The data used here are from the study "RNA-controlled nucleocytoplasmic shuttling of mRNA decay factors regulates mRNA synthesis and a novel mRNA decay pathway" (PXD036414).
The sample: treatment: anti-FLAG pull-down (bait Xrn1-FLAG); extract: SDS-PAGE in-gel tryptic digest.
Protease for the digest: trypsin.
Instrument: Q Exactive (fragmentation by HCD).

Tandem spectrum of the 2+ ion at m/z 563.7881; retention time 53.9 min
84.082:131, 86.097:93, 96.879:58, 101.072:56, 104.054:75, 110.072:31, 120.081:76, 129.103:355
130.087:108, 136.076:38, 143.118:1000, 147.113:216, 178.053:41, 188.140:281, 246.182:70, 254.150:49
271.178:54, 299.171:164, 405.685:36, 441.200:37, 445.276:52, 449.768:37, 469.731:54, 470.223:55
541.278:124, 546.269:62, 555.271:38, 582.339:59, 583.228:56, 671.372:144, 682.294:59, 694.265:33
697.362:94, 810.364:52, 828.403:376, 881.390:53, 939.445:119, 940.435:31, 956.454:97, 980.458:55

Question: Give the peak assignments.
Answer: 84.082 imm. K-NH3 | 86.097 imm. L/I | 101.072 imm. Q | 104.054 imm. M | 110.072 imm. H | 129.103 y1-H2O | 130.087 y1-NH3 | 143.118 a1 | 147.113 y1 | 246.182 y2 | 271.178 a2 | 299.171 b2 | 405.685 b6++ | 441.200 b7++ | 445.276 y4 | 469.731 y8-H2O++ | 470.223 y8-NH3++ | 555.271 p-NH3++ | 582.339 y5 | 682.294 b5 | 697.362 y6 | 810.364 b6 | 828.403 y7 | 881.390 b7 | 939.445 y8-NH3 | 956.454 y8 | 980.458 b8

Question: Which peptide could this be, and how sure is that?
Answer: [Carbamidomethyl]-LQMDHQAVK
ID confidence: 85%
Close rivals: n/a

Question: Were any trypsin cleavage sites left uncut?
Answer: No, none.

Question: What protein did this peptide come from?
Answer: 5'-3' exoribonuclease 1 (XRN1, P22147), residues 972 to 980.